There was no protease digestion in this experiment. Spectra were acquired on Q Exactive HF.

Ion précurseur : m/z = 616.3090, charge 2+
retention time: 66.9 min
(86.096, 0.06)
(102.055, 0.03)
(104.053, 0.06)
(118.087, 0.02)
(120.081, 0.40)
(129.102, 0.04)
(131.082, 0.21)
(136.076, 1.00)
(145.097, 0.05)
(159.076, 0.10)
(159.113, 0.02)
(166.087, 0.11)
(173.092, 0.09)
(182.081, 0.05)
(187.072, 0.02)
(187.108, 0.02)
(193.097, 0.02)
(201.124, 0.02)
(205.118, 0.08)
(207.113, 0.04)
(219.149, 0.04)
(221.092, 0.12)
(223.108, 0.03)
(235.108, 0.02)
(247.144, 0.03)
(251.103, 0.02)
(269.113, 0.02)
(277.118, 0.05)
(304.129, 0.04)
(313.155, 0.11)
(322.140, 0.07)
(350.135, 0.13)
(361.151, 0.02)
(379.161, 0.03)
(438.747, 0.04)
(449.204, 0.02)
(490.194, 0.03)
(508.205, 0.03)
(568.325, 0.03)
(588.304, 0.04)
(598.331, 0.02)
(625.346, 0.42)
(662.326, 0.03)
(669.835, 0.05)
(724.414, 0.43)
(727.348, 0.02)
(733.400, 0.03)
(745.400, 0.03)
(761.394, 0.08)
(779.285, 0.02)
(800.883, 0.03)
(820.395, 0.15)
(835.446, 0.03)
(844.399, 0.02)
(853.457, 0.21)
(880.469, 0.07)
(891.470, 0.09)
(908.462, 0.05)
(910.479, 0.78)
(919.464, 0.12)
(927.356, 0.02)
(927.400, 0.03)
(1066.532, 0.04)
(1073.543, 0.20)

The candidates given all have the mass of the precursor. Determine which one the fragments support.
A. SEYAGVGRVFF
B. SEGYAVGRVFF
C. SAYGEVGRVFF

C fits best. Counting the matched b and y ions gives 9 for A, 9 for B and 15 for C.

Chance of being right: 99%
Matched peaks: 102.055 immonium E | 120.081 immonium F | 131.082 a2 | 136.076 immonium Y | 159.076 b2 | 166.087 y1 | 187.072 int. GE | 193.097 int. YG-CO | 207.113 int. AY-CO | 219.149 int. VF-CO | 221.092 int. YG | 235.108 int. AY | 247.144 int. VF | 304.129 b3-H2O | 313.155 y2 | 322.140 b3 | 350.135 int. YGE | 361.151 b4-H2O | 379.161 b4 | 449.204 int. YGEV | 490.194 b5-H2O | 508.205 b5 | 568.325 y4 | 625.346 y5 | 724.414 y6 | 820.395 b8 | 835.446 y7-H2O | 853.457 y7 | 891.470 a9 | 910.479 y8 | 919.464 b9 | 1066.532 b10 | 1073.543 y9